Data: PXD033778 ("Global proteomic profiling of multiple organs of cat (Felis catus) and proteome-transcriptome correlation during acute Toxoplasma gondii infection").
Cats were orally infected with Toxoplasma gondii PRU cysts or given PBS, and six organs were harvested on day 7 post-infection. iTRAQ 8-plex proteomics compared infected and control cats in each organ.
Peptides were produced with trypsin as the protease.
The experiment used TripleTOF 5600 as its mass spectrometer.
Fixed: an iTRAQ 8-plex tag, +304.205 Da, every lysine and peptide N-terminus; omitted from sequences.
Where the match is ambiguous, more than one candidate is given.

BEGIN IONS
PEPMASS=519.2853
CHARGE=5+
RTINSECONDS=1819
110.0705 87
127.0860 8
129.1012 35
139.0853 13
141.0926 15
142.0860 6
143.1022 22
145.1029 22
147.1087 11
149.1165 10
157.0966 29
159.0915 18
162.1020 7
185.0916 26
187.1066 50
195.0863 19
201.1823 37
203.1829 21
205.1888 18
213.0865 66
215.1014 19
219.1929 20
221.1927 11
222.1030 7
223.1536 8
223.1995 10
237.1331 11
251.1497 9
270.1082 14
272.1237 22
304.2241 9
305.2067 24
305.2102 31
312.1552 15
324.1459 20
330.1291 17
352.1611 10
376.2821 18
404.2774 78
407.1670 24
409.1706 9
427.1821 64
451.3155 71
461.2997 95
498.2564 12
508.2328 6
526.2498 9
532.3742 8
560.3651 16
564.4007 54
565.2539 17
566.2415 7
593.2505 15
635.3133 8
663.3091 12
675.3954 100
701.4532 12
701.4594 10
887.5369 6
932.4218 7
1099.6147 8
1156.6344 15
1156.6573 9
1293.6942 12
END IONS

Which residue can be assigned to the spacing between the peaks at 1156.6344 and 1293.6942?
A difference of 137.0598 is observed; it matches histidine (H), residue mass 137.0589.

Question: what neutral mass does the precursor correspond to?
Applying (m/z − 1.00728) × 5 yields 2591.390 Da.

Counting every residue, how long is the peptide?
Residue count: 18.

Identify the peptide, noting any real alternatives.
VGVDVPDVDVHGPDWHLK [very high, 99%]

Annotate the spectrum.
[(110.0705, "imm(H)"), (129.1012, "internal GV-CO"), (157.0966, "internal GV"), (159.0915, "imm(W)"), (185.0916, "internal PD-CO"), (187.1066, "internal VD-CO"), (195.0863, "internal HG"), (213.0865, "internal PD"), (215.1014, "internal VD"), (223.1536, "internal HL-CO"), (237.1331, "internal VH"), (251.1497, "internal HL"), (270.1082, "internal GPD"), (272.1237, "internal GVD"), (305.2102, "tag ion"), (312.1552, "internal DVP"), (324.1459, "internal WH"), (330.1291, "internal DVD"), (352.1611, "internal DVH"), (376.2821, "a1"), (404.2774, "b1"), (407.1670, "internal HGPD"), (427.1821, "internal DVPD"), (451.3155, "y1"), (461.2997, "b2"), (526.2498, "internal PDVDV"), (532.3742, "a3"), (560.3651, "b3"), (564.4007, "y2"), (663.3091, "internal PDVDVH"), (675.3954, "b4"), (701.4594, "y3"), (887.5369, "y4"), (1099.6147, "y6"), (1156.6344, "y7"), (1293.6942, "y8")]

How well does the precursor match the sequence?
Calc. m/z 519.2864, error -2.2 ppm.

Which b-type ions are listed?
b1, b2, b3 and b4.

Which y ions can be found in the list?
y1, y2, y3, y4, y6, y7 and y8.

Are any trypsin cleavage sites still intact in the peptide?
Count: 0.